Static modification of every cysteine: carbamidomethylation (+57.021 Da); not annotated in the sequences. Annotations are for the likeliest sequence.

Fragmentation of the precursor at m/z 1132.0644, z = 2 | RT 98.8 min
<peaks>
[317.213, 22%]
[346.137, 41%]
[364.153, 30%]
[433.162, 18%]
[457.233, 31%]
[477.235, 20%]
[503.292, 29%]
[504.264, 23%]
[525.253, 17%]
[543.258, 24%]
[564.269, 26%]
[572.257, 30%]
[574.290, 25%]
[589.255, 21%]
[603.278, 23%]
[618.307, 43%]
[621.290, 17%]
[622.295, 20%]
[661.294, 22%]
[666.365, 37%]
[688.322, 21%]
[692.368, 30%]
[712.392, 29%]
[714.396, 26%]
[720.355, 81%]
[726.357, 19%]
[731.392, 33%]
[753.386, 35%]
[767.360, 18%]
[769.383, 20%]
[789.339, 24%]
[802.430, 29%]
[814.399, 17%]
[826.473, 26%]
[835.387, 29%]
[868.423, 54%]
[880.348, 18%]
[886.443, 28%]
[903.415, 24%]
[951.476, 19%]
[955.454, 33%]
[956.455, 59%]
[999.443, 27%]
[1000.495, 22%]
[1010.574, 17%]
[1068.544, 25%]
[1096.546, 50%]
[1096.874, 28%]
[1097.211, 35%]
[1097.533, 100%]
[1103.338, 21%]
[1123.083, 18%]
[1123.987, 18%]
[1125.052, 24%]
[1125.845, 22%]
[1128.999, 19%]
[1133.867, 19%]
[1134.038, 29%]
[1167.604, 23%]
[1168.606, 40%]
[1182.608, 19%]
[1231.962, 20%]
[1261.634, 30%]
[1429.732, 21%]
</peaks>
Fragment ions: 868.423 [y7], 1096.546 [b10], 346.137 [b3-NH3], 666.365 [y5], 753.386 [y6], 955.454 [y8], 503.292 [y4], 1068.544 [y9], 1167.604 [y10], 603.278 [b6-NH3], 317.213 [y3], 1429.732 [y12], 477.235 [internal VDYV], 1123.083 [prec-H2O²⁺]
Call: NTFLSGVDYVVISDSYWLGK (prob. 0.90)
Modifications: none | Formula: C106H155N23O32 | Calculated monoisotopic mass: 2262.1208 Da | Backbone bonds with an ion: 9 of 19 | Measured neutral mass: 2262.114 Da

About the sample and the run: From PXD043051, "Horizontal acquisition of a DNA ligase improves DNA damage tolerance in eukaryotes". Taxonomy: Adineta vaga. Enzymatic digestion was performed using trypsin. Acquisition was done on timsTOF Pro.